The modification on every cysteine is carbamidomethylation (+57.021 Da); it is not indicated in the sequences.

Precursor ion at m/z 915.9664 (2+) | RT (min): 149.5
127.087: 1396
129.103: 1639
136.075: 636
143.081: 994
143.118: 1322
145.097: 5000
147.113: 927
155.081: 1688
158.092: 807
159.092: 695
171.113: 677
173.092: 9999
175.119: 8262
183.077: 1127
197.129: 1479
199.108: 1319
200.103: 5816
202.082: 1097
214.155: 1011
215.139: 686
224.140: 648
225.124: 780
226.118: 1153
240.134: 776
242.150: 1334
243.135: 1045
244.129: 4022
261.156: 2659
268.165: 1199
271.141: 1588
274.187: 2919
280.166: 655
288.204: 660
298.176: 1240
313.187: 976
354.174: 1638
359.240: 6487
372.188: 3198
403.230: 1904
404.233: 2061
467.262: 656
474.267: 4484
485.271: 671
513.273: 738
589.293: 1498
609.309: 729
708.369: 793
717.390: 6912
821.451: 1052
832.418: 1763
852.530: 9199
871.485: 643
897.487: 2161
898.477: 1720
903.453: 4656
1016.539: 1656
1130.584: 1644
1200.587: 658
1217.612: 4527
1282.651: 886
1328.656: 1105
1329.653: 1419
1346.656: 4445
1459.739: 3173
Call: TAAQLESNIADKDDALR
Confidence: 99%
Calculated mass: 1829.9119 Da | Cleavages seen: 15 of 16 | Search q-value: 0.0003 | Species: Chlamydomonas reinhardtii | Precursor neutral mass: 1829.918 Da | Cleavage: one end was not made by the enzyme | Order not shown by the fragments: T1-A2
Fragment matches:
175.119 y1 +R
288.204 y2 +L
359.240 y3 +A
474.267 y4 +D
589.293 y5 +D
717.390 y6 +K
832.418 y7 +D
903.453 y8 +A
1016.539 y9 +I
1130.584 y10 +N
1217.612 y11 +S
609.309 y11 2+
1346.656 y12 +E
1459.739 y13 +L
173.092 b2 +TA
244.129 b3 +A
372.188 b4 +Q
485.271 b5 +L
158.092 y1-NH3
1200.587 y11-NH3
1328.656 y12-H2O
155.081 b2-H2O
226.118 b3-H2O
354.174 b4-H2O
467.262 b5-H2O
145.097 a2
143.081 int(AA)
200.103 int(AQ)
202.082 int(SN)
214.155 int(QL-CO)
215.139 int(LE-CO)
225.124 int(LE-H2O)
242.150 int(QL)
243.135 int(LE)
271.141 int(AAQ)
313.187 int(AQL)
1329.653 y12-H2O iso1

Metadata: Sample: Chlamydomonas reinhardtii. Experimental condition: strain: M32; genotype: wild type; material: isolated cilia. The proteins underwent trypsin digestion. Instrument = Q Exactive HF; fragmentation = HCD.